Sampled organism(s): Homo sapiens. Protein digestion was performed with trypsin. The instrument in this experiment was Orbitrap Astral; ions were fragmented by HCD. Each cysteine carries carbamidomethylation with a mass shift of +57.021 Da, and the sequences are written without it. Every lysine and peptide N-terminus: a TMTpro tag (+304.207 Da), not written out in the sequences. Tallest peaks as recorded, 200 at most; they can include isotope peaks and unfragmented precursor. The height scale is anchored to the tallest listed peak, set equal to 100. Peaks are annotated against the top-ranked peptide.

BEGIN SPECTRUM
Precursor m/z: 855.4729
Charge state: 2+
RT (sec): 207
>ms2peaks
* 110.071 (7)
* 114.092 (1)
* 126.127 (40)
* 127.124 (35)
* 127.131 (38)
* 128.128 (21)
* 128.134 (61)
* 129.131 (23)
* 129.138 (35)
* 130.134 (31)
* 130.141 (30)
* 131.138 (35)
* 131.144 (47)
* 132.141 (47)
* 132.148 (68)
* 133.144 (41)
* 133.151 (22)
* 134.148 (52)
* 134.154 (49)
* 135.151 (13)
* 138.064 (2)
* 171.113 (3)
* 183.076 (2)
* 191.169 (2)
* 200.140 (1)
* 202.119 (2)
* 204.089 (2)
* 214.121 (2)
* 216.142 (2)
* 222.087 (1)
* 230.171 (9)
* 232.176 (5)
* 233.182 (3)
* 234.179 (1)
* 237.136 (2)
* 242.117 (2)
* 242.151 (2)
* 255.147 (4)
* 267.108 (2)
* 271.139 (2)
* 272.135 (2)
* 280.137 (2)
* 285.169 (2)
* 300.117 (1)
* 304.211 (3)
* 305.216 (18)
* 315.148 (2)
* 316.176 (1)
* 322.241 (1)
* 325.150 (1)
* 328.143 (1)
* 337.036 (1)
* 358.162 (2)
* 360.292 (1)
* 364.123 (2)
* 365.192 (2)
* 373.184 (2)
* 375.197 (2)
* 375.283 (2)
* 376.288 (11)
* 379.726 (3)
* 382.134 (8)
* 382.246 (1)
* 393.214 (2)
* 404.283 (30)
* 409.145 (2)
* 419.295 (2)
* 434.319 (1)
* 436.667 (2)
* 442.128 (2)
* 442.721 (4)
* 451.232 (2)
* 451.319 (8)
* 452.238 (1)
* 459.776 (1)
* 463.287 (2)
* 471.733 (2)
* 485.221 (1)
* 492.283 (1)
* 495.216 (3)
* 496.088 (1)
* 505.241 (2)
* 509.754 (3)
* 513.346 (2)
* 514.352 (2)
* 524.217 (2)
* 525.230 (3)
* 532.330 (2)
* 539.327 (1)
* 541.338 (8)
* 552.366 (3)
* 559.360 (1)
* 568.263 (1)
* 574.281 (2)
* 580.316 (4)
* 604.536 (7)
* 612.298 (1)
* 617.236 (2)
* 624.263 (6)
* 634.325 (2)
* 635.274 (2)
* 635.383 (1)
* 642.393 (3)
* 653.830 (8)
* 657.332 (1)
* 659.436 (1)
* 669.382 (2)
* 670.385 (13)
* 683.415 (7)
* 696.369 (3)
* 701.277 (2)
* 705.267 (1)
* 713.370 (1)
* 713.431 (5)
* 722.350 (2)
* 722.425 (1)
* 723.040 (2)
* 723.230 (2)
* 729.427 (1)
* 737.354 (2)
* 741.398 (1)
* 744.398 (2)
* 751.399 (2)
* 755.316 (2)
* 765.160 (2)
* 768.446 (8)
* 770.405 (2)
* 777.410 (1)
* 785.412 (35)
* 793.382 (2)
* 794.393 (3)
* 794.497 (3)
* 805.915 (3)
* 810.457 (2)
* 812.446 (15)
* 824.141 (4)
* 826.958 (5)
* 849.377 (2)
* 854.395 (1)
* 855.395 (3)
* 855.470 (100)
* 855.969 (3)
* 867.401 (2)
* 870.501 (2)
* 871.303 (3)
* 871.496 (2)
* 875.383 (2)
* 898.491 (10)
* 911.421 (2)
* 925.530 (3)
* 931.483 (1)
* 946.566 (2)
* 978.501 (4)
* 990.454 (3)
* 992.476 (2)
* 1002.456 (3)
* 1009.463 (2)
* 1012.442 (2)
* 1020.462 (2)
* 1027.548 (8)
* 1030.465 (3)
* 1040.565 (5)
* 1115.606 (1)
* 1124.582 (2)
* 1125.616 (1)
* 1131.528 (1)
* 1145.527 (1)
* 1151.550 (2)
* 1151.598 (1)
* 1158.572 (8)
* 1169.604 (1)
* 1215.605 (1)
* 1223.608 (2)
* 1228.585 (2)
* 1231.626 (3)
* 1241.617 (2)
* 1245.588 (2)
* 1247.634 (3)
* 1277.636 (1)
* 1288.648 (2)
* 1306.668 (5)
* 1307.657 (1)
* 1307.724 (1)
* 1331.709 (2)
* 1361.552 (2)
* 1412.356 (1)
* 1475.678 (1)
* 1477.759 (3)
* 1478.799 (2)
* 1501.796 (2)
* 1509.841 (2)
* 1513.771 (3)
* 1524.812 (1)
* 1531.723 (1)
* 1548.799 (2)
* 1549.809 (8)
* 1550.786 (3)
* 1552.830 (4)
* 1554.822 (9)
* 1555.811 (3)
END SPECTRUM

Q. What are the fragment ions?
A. 451.319 y1 +K; 552.366 y2 +T; 683.415 y3 +M; 812.446 y4 +E; 925.530 y5 +I; 1040.565 y6 +D; 1169.604 y7 +E; 1306.668 y8 +H; 653.830 y8²⁺; 404.283 b1 +V; 541.338 b2 +H; 670.385 b3 +E; 785.412 b4 +D; 393.214 b4²⁺; 898.491 b5 +I; 1027.548 b6 +E; 1158.572 b7 +M; 1151.598 y7-H2O; 1288.648 y8-H2O; 1241.617 b8-H2O; 376.288 a1; 513.346 a2; 642.393 a3; 870.501 a5; 855.470 parent²⁺; 267.108 internal HE; 358.162 internal EDI; 364.123 internal HED-H2O; 382.134 internal HED; 495.216 internal HEDI; 110.071 H immonium; 305.216 tag ion; 126.127 reporter; 127.124 reporter; 127.131 reporter; 128.128 reporter; 128.134 reporter; 129.131 reporter; 129.138 reporter; 130.134 reporter; 130.141 reporter; 131.138 reporter; 131.144 reporter; 132.141 reporter; 132.148 reporter; 133.144 reporter; 133.151 reporter; 134.148 reporter; 134.154 reporter; 135.151 reporter; 855.969 parent²⁺ iso1

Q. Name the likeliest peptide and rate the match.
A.
* VHEDIEMTK [0.99]

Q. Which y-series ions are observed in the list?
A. y1, y2, y3, y4, y5, y6, y7 and y8.